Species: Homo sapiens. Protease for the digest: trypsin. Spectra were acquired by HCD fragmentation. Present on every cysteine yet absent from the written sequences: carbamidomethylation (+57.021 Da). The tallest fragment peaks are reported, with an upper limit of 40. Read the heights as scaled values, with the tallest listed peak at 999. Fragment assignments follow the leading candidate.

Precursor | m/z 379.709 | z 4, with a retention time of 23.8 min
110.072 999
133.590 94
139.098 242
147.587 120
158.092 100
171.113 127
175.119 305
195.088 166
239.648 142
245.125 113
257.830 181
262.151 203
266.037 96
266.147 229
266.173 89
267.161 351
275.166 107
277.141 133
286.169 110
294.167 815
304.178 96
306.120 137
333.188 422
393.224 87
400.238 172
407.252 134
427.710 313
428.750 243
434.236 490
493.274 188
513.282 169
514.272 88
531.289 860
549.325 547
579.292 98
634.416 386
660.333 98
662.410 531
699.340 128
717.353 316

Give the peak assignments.
175.119 y1+
262.151 y2+
333.188 y3+
434.236 y4+
531.289 y5+
266.147 y5++
660.333 y6+
717.353 y7+
427.710 y8++
294.167 b2+
147.587 b2++
407.252 b3+
239.648 b4++
549.325 b5+
275.166 b5++
662.410 b6+
400.238 b7++
267.161 b7+++
428.750 b8++
286.169 b8+++
493.274 b9++
158.092 y1-NH3+
245.125 y2-NH3+
513.282 y5-H2O+
699.340 y7-H2O+
277.141 b2-NH3+
266.173 a2+
634.416 a6+
195.088 int HG
393.224 int HIAA
110.072 imm H

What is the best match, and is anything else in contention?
{"RHIAAIHGEPTASR": "very high"}

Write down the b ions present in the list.
b2, b3, b4, b5, b6, b7, b8 and b9.